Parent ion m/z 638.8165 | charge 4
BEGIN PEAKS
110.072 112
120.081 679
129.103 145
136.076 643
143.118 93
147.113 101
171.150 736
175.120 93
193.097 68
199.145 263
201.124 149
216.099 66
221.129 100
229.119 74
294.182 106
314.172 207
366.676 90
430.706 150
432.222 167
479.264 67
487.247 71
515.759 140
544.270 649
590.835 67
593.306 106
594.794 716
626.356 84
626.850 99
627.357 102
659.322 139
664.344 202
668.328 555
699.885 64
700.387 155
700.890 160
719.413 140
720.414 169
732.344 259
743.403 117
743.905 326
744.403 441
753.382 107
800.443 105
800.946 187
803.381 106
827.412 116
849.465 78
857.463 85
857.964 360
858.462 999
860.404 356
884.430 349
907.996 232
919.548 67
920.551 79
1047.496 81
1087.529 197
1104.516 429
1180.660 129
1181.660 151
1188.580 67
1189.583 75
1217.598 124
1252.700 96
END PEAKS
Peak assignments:
m/z 110.07: Imm-H
m/z 120.08: Imm-F
m/z 136.08: Imm-Y
m/z 175.12: y1+
m/z 201.12: a2+
m/z 216.10: int. TGG
m/z 229.12: b2+
m/z 366.68: y6++
m/z 430.71: y8++
m/z 432.22: y4+
m/z 479.26: b4+
m/z 487.25: y9++
m/z 515.76: y10++
m/z 544.27: y11++
m/z 593.31: b5+
m/z 594.79: y12++
m/z 659.32: y13-H2O++
m/z 664.34: b6+
m/z 668.33: y13++
m/z 732.34: y6+
m/z 753.38: y15++
m/z 803.38: y7+
m/z 827.41: b7+
m/z 860.40: y8+
m/z 884.43: b8+
m/z 1047.50: b9+
m/z 1087.53: y11+
m/z 1104.52: b10+
m/z 1188.58: y12+
m/z 1189.58: y12+ M+1
m/z 1217.60: b11+
Possible identities:
- DLIHNAYGYGLFTGGLGAHYGAER - 0.99
Modified residues: none | Calculated monoisotopic mass: 2551.2244 Da | Matched intensity: 53% | Bond coverage: 18 of 23 | Taxon: Nitratidesulfovibrio vulgaris | Residues the ladder does not order: D1-L2, I3-H4, H19-Y20, G21-E23

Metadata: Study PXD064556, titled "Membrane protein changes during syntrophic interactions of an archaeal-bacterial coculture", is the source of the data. Species in the dataset: Nitratidesulfovibrio vulgaris str. Hildenborough and Methanococcus maripaludis S2. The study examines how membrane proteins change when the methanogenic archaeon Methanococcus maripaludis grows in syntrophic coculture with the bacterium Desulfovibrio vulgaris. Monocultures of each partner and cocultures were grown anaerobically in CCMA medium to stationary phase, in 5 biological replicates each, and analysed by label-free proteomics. The sample: material: whole cells; medium: CCMA medium, anaerobic, 37 °C; time: stationary phase. The sample was digested using trypsin. Spectra from Orbitrap Exploris 480, fragmentation method HCD.